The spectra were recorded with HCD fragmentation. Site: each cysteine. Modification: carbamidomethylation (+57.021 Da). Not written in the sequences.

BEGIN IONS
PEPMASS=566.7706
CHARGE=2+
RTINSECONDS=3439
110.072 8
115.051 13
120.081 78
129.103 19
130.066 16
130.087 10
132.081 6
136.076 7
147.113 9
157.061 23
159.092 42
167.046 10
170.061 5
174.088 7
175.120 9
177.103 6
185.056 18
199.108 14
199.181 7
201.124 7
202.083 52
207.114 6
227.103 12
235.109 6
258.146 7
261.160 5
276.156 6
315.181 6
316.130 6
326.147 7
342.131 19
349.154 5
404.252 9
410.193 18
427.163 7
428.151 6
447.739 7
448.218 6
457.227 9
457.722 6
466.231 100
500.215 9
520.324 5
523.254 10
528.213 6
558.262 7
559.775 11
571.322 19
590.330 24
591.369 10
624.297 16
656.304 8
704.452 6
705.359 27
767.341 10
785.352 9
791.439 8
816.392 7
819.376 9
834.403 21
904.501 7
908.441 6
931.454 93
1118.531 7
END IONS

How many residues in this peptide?
9 amino acid residues.

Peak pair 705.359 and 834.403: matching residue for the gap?
The observed gap, 129.044, agrees with the residue mass of glutamate (E), 129.043.

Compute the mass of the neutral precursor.
From (m/z − 1.00728) × 2 we get 1131.527 Da.

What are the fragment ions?
147.11 y1 +K | 276.16 y2 +E | 404.25 y3 +K | 590.33 y4 +W | 705.36 y5 +D | 834.40 y6 +E | 931.45 y7 +P | 466.23 y7^2+ | 523.25 y8^2+ +N | 202.08 b2 +SN | 129.10 y1-H2O | 130.09 y1-NH3 | 258.15 y2-H2O | 816.39 y6-H2O | 457.23 y7-H2O^2+ | 457.72 y7-NH3^2+ | 185.06 b2-NH3 | 174.09 a2 | 199.11 int(PE-CO) | 227.10 int(PE) | 315.18 int(WK) | 342.13 int(PED) | 528.21 int(PEDW) | 656.30 int(PEDWK) | 785.35 int(PEDWKE) | 159.09 imm(W)

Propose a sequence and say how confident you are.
{"SNPEDWKEK": "99%"}

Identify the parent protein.
Procollagen-lysine,2-oxoglutarate 5-dioxygenase 1 (PLOD1, Q02809), residues 525 to 533.

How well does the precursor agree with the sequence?
Compared with the calculated m/z (566.7671), the error amounts to +6.2 ppm.

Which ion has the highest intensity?
The peak at m/z 466.231 is y7^2+: the last 7 residues (PEDWKEK), charge 2+.

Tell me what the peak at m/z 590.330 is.
The peak at m/z 590.330 is assigned to y4, which represents the last 4 residues (WKEK), charge 1+.